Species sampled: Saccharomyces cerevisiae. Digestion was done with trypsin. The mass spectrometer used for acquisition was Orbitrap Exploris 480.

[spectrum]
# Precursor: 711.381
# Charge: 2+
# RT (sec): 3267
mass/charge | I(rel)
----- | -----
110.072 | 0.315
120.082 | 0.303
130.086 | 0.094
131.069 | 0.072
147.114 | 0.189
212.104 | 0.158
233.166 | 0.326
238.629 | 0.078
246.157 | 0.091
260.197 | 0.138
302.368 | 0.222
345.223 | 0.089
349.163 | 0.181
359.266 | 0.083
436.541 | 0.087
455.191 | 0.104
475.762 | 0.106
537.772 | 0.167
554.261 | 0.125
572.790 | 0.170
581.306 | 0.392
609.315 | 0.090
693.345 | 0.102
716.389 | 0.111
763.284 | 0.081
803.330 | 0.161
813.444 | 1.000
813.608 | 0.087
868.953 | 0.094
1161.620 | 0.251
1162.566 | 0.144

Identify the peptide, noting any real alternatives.
- FLPNHPGGQDVIK (very strong)

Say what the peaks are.
y8 at 813.444, y11²⁺ at 581.306, a2 at 233.166, imm. H at 110.072, imm. F at 120.082, y11 at 1161.620, y1 at 147.114, int(PNH) at 349.163, b11-H2O²⁺ at 572.790, int(PN) at 212.104, b11 at 1162.566, y2 at 260.197, int(PGGQDV) at 554.261, y7 at 716.389, y9²⁺ at 475.762, int(PGGQD) at 455.191, y1-NH3 at 130.086, b5 at 609.315, y3 at 359.266

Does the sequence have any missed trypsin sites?
Count: 0.

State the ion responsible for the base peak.
m/z 813.444 is identified as y8, representing the last 8 residues (PGGQDVIK), charge 1+.

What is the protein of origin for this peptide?
L-lactate dehydrogenase (cytochrome) (CYB2, P00175), residues 119 to 131.